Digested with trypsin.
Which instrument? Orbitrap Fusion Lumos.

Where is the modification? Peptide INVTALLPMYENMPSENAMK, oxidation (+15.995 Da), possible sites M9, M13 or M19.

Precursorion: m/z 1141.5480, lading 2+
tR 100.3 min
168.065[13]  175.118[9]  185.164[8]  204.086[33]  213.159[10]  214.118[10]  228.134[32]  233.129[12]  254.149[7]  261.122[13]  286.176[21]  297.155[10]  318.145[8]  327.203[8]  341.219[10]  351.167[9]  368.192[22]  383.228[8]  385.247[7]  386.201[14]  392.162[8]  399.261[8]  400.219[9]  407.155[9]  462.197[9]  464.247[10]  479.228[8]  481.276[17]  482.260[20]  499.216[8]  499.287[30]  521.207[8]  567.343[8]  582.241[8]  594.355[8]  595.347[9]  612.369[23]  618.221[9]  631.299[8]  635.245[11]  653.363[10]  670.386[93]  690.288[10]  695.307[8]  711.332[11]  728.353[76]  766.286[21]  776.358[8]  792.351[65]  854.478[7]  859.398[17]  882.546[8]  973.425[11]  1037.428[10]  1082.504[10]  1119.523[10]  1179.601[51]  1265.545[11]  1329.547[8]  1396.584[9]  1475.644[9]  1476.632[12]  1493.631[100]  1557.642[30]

The site that agrees with y4 at 479.228, y6 at 695.307 and y7 at 792.351 is M19 and not M13. M19 fits y7 at 792.351, y9 at 1037.428 and y11 at 1329.547; the alternative, M9, fails to. The modification lies on M19, hence INVTALLPMYENMPSENAM(+15.99)K.

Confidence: secure, 99%
Matched peaks: 1493.631 -> y13-CH4SO, 728.353 -> y7-CH4SO, 792.351 -> y7, 228.134 -> b2, 1557.642 -> y13, 499.287 -> b5, 612.369 -> b6, 766.286 -> int(PMYENM), 286.176 -> int(TAL), 482.260 -> b5-NH3, 481.276 -> b5-H2O, 859.398 -> y8-CH4SO, 386.201 -> int(NVTA), 1265.545 -> y11-CH4SO, 635.245 -> int(PMYEN), 1037.428 -> y9, 595.347 -> b6-NH3, 462.197 -> y4-NH3, 1396.584 -> y12-CH4SO, 407.155 -> int(YEN), 594.355 -> b6-H2O, 521.207 -> int(PMYE), 1329.547 -> y11, 392.162 -> int(PMY), 695.307 -> y6, 479.228 -> y4, 499.216 -> int(PSENA), 399.261 -> int(TALL), 327.203 -> b3, 385.247 -> int(VTAL)